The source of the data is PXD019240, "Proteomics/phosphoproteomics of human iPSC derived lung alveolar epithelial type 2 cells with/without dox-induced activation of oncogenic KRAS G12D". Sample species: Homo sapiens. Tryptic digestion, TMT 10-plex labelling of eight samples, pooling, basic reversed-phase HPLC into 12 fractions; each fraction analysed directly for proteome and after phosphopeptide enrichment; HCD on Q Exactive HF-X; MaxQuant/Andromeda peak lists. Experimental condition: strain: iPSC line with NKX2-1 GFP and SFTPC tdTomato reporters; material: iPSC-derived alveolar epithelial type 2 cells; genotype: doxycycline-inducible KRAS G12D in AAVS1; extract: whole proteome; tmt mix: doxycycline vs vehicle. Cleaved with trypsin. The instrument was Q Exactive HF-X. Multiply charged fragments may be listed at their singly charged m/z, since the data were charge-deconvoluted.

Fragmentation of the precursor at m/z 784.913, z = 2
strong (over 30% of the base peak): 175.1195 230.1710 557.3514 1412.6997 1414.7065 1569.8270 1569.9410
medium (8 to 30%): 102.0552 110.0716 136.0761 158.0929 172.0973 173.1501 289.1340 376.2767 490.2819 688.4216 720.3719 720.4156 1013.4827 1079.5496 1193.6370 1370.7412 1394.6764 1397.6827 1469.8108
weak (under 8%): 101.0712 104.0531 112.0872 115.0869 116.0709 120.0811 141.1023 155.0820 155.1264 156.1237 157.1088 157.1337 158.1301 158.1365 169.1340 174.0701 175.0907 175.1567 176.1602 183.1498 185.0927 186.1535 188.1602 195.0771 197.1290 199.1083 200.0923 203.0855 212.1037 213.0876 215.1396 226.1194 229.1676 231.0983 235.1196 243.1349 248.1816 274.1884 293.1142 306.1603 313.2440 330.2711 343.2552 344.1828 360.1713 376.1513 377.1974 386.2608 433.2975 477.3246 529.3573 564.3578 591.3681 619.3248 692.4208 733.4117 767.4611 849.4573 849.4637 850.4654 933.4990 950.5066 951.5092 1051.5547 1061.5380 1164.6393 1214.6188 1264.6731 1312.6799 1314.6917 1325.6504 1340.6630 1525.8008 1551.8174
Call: [+229.1629]-VK[+100.0160]YETELAMR - 0.90
Formula: C66[13C]4H114N15[15N]O22S | Matched intensity: 38% | Backbone bonds with an ion: 8 of 9 | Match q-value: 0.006 | From protein: Keratin, type I cytoskeletal 18 (KRT18, P05783) | Location: 166-175 | Observed mass: 1567.811 Da | Order taken from the database: V1-K2
Assignments:
175.1195 → y1
306.1603 → y2
377.1974 → y3
490.2819 → y4
619.3248 → y5
720.3719 → y6
557.3514 → b2
720.4156 → b3
849.4573 → b4
950.5066 → b5
1079.5496 → b6
157.1088 → y1-H2O
158.0929 → y1-NH3
289.1340 → y2-NH3
360.1713 → y3-NH3
1061.5380 → b6-H2O
529.3573 → a2
692.4208 → a3
1051.5547 → a6
344.1828 → internal TEL
102.0552 → immonium E
104.0531 → immonium M
112.0872 → immonium R-NH3
136.0761 → immonium Y
230.1710 → tag ion